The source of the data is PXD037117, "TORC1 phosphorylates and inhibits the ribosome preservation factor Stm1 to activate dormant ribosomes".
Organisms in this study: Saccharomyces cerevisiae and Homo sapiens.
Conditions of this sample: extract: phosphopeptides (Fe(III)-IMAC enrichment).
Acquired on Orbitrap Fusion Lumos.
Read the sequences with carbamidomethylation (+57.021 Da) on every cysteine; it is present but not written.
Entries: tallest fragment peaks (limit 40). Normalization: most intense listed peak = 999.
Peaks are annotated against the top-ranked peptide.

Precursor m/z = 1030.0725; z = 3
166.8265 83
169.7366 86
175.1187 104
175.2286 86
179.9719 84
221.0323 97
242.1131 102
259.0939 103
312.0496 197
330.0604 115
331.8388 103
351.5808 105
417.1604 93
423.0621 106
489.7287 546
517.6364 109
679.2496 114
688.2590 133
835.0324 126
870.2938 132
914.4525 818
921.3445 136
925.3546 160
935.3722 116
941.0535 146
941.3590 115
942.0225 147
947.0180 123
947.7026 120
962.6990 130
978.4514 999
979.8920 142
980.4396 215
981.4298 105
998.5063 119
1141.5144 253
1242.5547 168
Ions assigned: none
ID: no peptide assigned
Measured neutral mass: 3087.196 Da